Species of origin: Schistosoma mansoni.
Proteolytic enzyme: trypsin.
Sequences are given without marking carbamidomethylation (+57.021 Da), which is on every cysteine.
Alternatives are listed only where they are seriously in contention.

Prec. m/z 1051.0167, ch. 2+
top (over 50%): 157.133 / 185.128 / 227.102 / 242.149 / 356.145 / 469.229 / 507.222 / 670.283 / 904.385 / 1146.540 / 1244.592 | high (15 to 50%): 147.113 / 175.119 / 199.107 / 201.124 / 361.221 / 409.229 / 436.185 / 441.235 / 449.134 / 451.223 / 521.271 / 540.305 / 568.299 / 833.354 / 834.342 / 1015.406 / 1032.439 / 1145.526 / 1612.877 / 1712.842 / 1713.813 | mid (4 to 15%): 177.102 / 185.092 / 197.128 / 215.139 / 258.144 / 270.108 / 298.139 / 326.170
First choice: ALGFPEELVIQAYYACEK
ID confidence: near certain, 99%
Modifications: only the fixed ones | Calculated mass: 2100.0238 Da | Mass error: -2.3 ppm | Backbone bonds with an ion: 11 of 17 | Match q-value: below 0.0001 | Protein match: UV excision repair protein RAD23 (Rad23, A9CBJ4) | Measured neutral mass: 2100.019 Da
Assignments: 356.145 int(PEE) | 242.149 b3 | 469.229 int(PEEL) | 185.128 b2 | 227.102 int(PE) | 670.283 y5 | 904.385 y7 | 507.222 y4 | 157.133 a2 | 1244.592 y10 | 568.299 int(PEELV) | 436.185 y3 | 1145.526 y9 | 833.354 y6 | 199.107 int(PE-CO) | 1032.439 y8 | 1015.406 y8-NH3 | 147.113 y1 | 258.144 y2-H2O